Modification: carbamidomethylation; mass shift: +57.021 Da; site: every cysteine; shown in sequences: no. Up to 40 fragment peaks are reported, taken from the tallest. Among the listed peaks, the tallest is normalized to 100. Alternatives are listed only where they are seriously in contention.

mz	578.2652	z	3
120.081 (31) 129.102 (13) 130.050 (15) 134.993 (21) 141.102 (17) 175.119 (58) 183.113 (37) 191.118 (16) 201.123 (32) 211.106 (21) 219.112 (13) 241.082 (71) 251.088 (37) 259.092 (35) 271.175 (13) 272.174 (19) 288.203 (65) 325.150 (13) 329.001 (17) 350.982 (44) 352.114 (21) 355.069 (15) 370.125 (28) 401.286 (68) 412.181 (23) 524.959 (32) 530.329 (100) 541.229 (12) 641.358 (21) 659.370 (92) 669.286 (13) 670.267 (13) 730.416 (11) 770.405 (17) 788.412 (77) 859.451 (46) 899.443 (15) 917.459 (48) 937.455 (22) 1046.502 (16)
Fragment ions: y1 +R (175.12) | y2 +L (288.20) | y3 +L (401.29) | y4 +E (530.33) | y5 +E (659.37) | y6 +E (788.41) | y7 +E (917.46) | y8 +E (1046.50) | y2-NH3 (271.18) | y5-H2O (641.36) | y6-H2O (770.41) | y7-H2O (899.44) | b2-H2O (211.11) | b3-H2O (325.15) | b4-H2O (412.18) | b5-NH3 (541.23) | b6-H2O (669.29) | b6-NH3 (670.27) | a2 (201.12) | int EE-H2O (241.08) | int EE (259.09)
Best match: EVNSQEEEEEELLR (99%)
Mods: none
Theoretical neutral mass: 1731.7799 Da
Intensity explained: 64%
Observed mass: 1731.774 Da
Residues the ladder does not order: E1-E6

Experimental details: Sampled organism(s): Homo sapiens. Protease used: trypsin. Precursor fragmentation: HCD.